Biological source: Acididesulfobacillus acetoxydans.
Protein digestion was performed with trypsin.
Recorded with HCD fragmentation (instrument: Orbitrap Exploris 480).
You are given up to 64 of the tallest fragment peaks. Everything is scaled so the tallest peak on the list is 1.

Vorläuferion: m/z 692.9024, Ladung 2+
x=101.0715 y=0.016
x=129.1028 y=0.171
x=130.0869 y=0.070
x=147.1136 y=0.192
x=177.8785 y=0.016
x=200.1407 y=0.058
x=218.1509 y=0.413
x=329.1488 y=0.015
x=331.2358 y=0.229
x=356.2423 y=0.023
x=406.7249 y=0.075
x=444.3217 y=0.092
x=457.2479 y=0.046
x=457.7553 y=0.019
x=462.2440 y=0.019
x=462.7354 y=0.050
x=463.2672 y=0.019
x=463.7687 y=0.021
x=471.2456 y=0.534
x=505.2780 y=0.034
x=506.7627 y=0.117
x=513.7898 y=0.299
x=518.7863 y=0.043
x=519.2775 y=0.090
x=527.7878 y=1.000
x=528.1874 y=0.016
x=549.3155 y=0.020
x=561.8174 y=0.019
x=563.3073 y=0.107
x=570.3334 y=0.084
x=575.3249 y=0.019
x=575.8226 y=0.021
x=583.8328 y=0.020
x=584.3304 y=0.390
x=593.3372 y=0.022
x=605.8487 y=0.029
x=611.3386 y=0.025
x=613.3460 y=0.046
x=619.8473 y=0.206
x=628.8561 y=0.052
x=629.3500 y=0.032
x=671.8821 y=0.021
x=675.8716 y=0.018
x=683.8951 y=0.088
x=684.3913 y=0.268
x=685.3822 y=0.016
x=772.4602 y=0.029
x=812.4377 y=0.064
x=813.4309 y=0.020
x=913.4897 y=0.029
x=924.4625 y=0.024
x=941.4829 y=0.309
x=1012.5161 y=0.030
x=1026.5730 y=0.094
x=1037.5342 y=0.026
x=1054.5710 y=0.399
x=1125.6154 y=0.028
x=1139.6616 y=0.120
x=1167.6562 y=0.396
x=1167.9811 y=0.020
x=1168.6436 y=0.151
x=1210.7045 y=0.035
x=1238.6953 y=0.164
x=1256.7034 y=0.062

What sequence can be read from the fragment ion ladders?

The precursor appears at m/z 692.9024 with charge 2+; its neutral mass is 1383.790 Da.

In the y series, reading runs from the C-terminus and begins at water plus a proton (19.018):
y1 147.1136: +128.0958 = K
y2 218.1509: +71.0373 = A
y3 331.2358: +113.0849 = L/I
y4 444.3217: +113.0859 = L/I
y 772.4602: +328.1385 = an unread stretch
y 1256.7034: +484.2432 = an unread stretch
Gap from the last y ion to MH+: 128.09 = K

The b-ion series, read from the N-terminus, with a start of 1.007 (one proton):
b2 200.1407: +199.1334 = a gap that fits A + K (order open)
b3 356.2423: +156.1016 = R
b5 613.3460: +257.1037 = a gap that fits A + W, or E + Q (order open)
b7 812.4377: +199.0917 = a gap that fits A + Q (order open)
b8 941.4829: +129.0452 = E
b9 1054.5710: +113.0881 = L/I
b10 1167.6562: +113.0852 = L/I
b11 1238.6953: +71.0391 = A
MH+ - H2O - last b ion: 128.09 = K

Given the precursor mass, the b ion at 200.1407 and the y ion at 1256.7034 break bonds that are 71.04 apart: A

These steps get as far as KAR{257.1037}{199.0917}ELLAK, leaving the gaps open. I and L are not distinguished.

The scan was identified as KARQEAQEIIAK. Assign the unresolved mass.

QE accounts for the 257.1037 gap (calc. 257.101).
AQ accounts for the 199.0917 gap (calc. 199.096).
Calculated mass 1383.783 Da; observed 1383.790 Da.

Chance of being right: 99%
Peak assignments:
mz,ion
147.1136,y1
218.1509,y2
331.2358,y3
444.3217,y4
772.4602,y7
593.3372,y10++
1256.7034,y11
628.8561,y11++
200.1407,b2
356.2423,b3
613.3460,b5
812.4377,b7
406.7249,b7++
941.4829,b8
471.2456,b8++
1054.5710,b9
527.7878,b9++
1167.6562,b10
584.3304,b10++
1238.6953,b11
619.8473,b11++
129.1028,y1-H2O
130.0869,y1-NH3
1168.6436,y10-NH3
924.4625,b8-NH3
462.2440,b8-H2O++
462.7354,b8-NH3++
1037.5342,b9-NH3
518.7863,b9-H2O++
519.2775,b9-NH3++
575.3249,b10-H2O++
575.8226,b10-NH3++
611.3386,b11-NH3++
913.4897,a8
1026.5730,a9
1139.6616,a10
1210.7045,a11
683.8951,parent-H2O++
329.1488,internal-QEA
101.0715,Q immonium